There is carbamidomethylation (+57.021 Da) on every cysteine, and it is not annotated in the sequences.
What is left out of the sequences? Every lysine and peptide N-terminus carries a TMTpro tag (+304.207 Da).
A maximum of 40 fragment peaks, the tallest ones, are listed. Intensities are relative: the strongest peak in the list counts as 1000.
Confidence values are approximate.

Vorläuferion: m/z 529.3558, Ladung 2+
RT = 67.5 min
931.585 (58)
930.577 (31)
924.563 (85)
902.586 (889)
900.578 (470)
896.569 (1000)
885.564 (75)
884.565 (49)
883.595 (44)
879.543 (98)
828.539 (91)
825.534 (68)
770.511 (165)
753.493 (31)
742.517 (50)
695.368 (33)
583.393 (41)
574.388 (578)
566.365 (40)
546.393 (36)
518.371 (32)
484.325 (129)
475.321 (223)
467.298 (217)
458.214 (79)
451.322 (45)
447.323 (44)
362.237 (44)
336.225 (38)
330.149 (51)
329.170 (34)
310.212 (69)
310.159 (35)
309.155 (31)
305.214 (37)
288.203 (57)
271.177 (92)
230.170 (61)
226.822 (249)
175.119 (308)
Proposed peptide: GIVPVLR (weak) / GLVPVIR (weak)
Leucine and isoleucine cannot be told apart here.
Precursor neutral mass: 1056.697 Da
Peak labels (first sequence): 175.119 y(1), 271.177 y(2)-NH3, 288.203 y(2), 305.214 intact tag, 310.212 internal IVP, 362.237 b(1), 447.323 a(2), 467.298 y(4)-NH3, 475.321 b(2), 484.325 y(4), 546.393 a(3), 566.365 y(5)-NH3, 574.388 b(3), 583.393 y(5), 742.517 a(5), 770.511 b(5), 883.595 b(6)

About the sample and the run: Proteolytic enzyme: trypsin. Spectrometer: Orbitrap Fusion Lumos.